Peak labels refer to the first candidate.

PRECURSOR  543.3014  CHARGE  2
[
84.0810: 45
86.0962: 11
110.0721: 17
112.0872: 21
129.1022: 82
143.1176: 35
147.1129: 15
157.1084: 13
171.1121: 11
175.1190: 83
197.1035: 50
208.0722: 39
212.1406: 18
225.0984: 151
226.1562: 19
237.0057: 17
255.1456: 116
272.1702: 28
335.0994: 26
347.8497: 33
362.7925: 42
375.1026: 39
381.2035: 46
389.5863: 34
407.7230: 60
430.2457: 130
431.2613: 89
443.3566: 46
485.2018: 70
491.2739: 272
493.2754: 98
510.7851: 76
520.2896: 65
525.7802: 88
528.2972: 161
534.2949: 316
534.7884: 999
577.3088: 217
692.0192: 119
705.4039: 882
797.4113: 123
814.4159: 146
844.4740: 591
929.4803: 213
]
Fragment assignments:
m/z 84.0810: imm. K-NH3
m/z 110.0721: imm. H
m/z 112.0872: imm. R-NH3
m/z 157.1084: y1-H2O
m/z 175.1190: y1
m/z 197.1035: a2
m/z 225.0984: b2
m/z 255.1456: y2-NH3
m/z 272.1702: y2
m/z 381.2035: b3
m/z 407.7230: b7++
m/z 430.2457: y4
m/z 431.2613: y7++
m/z 491.2739: y8-NH3++
m/z 534.2949: precursor-H2O++
m/z 534.7884: precursor-NH3++
m/z 577.3088: y5
m/z 705.4039: y6
m/z 797.4113: b7-NH3
m/z 814.4159: b7
m/z 844.4740: y7-NH3
Candidate: SHRKFSAPR
How sure: 95%
Formula: C47H76N18O12; Mass error: -0.7 ppm; Bond coverage: 6 of 8; Neutral mass: 1084.588 Da

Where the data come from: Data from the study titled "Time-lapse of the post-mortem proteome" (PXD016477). The sample was taken from Mus musculus. The sample: strain: CBB6F1; material: mandible (dentary); genotype: wild type; treatment: post-mortem at 21 °C; time: 24 h post-mortem. Cleaved with trypsin. Data were collected on Q Exactive.